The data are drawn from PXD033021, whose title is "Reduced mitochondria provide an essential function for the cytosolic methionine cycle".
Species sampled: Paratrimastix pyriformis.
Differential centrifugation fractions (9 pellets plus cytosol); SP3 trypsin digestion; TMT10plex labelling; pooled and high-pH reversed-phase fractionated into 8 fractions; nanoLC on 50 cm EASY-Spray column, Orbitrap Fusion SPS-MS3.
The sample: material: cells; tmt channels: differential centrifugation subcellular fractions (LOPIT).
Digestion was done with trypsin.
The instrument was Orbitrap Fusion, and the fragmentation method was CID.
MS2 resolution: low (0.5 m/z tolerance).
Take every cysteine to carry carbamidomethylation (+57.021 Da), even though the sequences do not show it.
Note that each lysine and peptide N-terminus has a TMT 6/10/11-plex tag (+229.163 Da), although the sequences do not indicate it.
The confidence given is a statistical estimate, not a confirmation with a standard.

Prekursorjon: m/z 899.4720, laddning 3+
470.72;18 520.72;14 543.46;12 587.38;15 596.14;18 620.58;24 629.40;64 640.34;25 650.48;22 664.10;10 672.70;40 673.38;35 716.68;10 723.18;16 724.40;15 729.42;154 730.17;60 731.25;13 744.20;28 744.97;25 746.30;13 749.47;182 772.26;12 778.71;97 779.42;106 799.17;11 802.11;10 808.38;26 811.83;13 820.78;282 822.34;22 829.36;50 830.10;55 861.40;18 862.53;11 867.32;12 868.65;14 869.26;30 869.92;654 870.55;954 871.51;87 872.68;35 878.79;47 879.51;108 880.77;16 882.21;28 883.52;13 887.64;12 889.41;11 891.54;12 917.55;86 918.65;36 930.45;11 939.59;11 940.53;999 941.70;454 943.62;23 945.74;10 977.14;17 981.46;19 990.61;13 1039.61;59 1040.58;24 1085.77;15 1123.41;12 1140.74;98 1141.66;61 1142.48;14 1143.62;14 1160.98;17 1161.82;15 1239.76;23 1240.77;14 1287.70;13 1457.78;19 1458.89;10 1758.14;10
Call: GTMMVPAPASDGLVTVPVDPAAQSR (90%)
Formula: C113[13C]4H195N30[15N]O37S2 | Theoretical neutral mass: 2695.3876 Da | Precursor mass error: +2.4 ppm | Share of listed intensity explained: 59% | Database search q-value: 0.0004 | Source protein: Phosphoenolpyruvate synthase (PAPYR_7372, A0ABQ8UFK7) | Location: 244-268 | Organism: Paratrimastix pyriformis | Observed mass: 2695.394 Da | Stretches of unproven order: G1-M4, P6-A7, P8-L13, P17-D19, P20-R25
Peak annotations:
y12 2+	620.58
y6	629.40
b4	650.48
b13 2+	729.42
b5	749.47
b14 2+	778.71
b15-H2O 2+	820.78
b16-H2O 2+	869.92
b7	917.55
y9	940.53
y9 isotope	941.70
y10	1039.61
y10 isotope	1040.58
y11	1140.74
y11 isotope	1141.66
y12	1239.76
y12 isotope	1240.77
b13	1457.78
b13 isotope	1458.89